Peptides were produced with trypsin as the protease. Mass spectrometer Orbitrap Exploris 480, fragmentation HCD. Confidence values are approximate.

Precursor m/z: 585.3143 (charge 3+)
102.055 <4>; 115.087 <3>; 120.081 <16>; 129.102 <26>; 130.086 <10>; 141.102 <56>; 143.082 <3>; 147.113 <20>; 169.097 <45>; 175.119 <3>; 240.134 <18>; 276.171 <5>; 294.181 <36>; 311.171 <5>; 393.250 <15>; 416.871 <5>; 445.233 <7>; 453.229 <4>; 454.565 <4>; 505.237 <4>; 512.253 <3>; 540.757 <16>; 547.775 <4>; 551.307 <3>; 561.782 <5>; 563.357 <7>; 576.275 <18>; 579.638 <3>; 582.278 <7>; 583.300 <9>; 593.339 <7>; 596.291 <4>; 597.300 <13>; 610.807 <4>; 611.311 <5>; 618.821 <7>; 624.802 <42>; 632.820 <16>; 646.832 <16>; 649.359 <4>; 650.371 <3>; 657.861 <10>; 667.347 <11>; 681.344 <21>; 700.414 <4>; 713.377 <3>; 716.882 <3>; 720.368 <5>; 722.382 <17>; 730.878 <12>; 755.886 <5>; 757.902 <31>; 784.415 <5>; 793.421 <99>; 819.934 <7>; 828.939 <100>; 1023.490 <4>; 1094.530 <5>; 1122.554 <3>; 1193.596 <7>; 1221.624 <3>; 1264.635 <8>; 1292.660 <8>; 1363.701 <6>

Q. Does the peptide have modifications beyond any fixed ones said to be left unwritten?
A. Negative.

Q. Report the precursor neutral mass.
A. The calculation (m/z − 1.00728) × 3 returns 1752.921 Da.

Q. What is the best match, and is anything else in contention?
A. PAAAEESLREHGIVFK [very high, 99%]

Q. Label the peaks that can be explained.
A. 828.939 y_15++ | 793.421 y_14++ | 141.102 a_2 | 169.097 b_2 | 624.802 b_12++ | 294.181 y_2 | 757.902 y_13++ | 129.102 y_1-H2O | 681.344 b_13++ | 147.113 y_1 | 240.134 b_3 | 722.382 y_12++ | 120.081 imm. F | 393.250 y_3 | 730.878 b_14++ | 130.086 y_1-NH3 | 657.861 y_11++ | 563.357 y_5 | 593.339 y_10++ | 819.934 y_15-H2O++ | 784.415 y_14-H2O++ | 276.171 y_2-H2O | 311.171 b_4 | 596.291 b_11++ | 700.414 y_6 | 102.055 imm. E | 713.377 y_12-H2O++ | 143.082 internal-AA | 115.087 internal-AA-CO | 579.638 p-NH3+++

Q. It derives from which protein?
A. D-3-phosphoglycerate dehydrogenase (Amuc_0705, B2UQ07), residues 377 to 392.

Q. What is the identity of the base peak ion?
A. mz=828.939; ion=y_15++; description=the last 15 residues (AAAEESLREHGIVFK), charge 2+